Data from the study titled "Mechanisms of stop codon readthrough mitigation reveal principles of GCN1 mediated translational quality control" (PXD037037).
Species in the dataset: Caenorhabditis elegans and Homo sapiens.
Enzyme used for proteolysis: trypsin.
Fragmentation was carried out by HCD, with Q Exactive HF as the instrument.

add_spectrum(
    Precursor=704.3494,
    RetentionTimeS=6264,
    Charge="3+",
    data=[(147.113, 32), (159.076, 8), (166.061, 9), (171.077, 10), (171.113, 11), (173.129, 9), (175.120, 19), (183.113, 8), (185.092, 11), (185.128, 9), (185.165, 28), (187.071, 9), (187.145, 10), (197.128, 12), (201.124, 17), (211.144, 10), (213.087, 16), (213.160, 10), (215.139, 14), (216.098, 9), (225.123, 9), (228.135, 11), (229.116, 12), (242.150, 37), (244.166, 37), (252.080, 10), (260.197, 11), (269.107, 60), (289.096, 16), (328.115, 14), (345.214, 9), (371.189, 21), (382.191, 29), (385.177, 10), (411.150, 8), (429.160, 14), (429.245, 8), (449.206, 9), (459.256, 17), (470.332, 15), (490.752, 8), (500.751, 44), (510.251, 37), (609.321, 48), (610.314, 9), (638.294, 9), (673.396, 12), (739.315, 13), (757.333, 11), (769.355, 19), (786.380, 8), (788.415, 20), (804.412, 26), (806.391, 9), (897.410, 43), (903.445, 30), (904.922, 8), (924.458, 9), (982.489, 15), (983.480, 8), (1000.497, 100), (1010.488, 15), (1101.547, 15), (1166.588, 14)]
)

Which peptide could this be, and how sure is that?
MHIQVC(+57.02)QLTPDDTINTPK
Confidence: high, 99%

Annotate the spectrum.
ion	m/z
y_9+	1000.50
b_2+	269.11
b_5+	609.32
y_9++	500.75
b_7+	897.41
b_4+	510.25
internal IQ	242.15
y_2+	244.17
y_1+	147.11
y_8+	903.45
b_3+	382.19
y_7+	788.42
b_6+	769.36
y_4+	459.26
internal PD	213.09
internal C(+57.02)Q	289.10
y_10+	1101.55
b_8+	1010.49
y_9-H2O+	982.49
internal LT	215.14
internal TPDD	429.16
internal PDD	328.12
internal LT-H2O	197.13
y_6+	673.40
internal QV	228.14
internal PD-CO	185.09
internal LT-CO	187.15
b_6++	385.18
y_3+	345.21
internal NT	216.10
b_7++	449.21
y_9-NH3+	983.48

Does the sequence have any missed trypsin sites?
None present.

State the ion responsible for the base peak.
Peak m/z 1000.497 -> y_9+: the last 9 residues (PDDTINTPK), charge 1+.